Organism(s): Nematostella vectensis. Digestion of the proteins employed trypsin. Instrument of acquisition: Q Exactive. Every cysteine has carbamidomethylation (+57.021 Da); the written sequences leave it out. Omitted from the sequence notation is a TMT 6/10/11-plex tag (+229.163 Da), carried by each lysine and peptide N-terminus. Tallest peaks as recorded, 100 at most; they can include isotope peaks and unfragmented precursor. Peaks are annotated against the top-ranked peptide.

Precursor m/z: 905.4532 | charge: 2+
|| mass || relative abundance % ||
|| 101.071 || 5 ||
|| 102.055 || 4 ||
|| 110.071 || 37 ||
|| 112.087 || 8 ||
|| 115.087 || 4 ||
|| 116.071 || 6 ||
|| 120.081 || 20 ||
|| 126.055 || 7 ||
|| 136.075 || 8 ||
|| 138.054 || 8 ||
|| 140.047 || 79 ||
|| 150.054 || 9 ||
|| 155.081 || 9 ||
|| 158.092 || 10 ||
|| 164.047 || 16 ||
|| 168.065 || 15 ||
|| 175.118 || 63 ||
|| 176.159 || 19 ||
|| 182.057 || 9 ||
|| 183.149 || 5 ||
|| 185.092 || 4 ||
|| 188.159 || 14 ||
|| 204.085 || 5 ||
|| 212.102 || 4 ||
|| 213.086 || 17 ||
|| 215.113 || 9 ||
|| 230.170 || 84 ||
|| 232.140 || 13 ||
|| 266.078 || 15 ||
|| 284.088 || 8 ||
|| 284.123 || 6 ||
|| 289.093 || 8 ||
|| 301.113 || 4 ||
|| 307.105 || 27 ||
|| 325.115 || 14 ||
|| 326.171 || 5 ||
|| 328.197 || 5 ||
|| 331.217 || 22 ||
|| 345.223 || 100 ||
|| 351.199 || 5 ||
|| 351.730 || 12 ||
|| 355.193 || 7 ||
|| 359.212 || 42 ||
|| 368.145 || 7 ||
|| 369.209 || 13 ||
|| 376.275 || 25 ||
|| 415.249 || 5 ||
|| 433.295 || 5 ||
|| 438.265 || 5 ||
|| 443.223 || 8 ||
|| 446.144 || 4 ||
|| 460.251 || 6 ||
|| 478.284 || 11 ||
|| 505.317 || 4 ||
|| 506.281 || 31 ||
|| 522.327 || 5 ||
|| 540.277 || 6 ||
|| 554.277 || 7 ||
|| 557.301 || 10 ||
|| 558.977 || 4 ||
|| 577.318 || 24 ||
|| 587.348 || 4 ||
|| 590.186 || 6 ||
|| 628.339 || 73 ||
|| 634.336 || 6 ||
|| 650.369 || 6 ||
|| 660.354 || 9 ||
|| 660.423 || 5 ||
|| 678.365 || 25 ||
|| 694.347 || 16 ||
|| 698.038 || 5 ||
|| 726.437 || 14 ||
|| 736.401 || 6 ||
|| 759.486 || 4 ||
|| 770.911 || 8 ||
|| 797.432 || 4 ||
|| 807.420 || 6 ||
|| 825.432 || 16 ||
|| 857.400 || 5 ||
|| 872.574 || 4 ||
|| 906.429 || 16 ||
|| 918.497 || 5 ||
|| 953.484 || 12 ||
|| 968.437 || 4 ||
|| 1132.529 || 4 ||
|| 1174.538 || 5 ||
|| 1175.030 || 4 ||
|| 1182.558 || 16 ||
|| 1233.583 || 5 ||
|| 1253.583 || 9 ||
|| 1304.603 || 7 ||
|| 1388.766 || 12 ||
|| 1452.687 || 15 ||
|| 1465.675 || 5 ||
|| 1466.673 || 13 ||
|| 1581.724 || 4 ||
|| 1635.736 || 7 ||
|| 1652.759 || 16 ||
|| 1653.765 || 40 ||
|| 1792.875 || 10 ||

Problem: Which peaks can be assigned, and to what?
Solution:
m/z 175.118: y1 +R
m/z 232.140: y2 +G
m/z 345.223: y3 +I
m/z 460.251: y4 +D
m/z 557.301: y5 +P
m/z 628.339: y6 +A
m/z 857.400: y9 +GGD
m/z 1132.529: y11 +FQ
m/z 1233.583: y12 +T
m/z 1304.603: y13 +A
m/z 359.212: b1 +E
m/z 506.281: b2 +F
m/z 577.318: b3 +A
m/z 678.365: b4 +T
m/z 825.432: b5 +F
m/z 953.484: b6 +Q
m/z 1182.558: b9 +GGD
m/z 1253.583: b10 +A
m/z 1465.675: b12 +PD
m/z 158.092: y1-NH3
m/z 215.113: y2-NH3
m/z 328.197: y3-NH3
m/z 443.223: y4-NH3
m/z 540.277: y5-NH3
m/z 968.437: y10-NH3
m/z 660.354: b4-H2O
m/z 807.420: b5-H2O
m/z 331.217: a1
m/z 478.284: a2
m/z 650.369: a4
m/z 797.432: a5
m/z 185.092: internal PD-CO
m/z 213.086: internal PD
m/z 284.123: internal DAP
m/z 301.113: internal GGDA
m/z 326.171: internal PDI
m/z 101.071: Q immonium
m/z 102.055: E immonium
m/z 112.087: R-NH3 immonium
m/z 120.081: F immonium
m/z 230.170: cleaved tag

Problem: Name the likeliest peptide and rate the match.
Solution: EFATFQGGDAPDIGR
Probability: 99%
Alternatives: nothing close

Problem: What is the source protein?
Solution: VWFA domain-containing protein (NEMVEDRAFT_v1g226014, A8DWJ1), residues 118 to 132.

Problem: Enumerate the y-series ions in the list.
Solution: y1, y2, y3, y4, y5, y6, y9, y11, y12 and y13.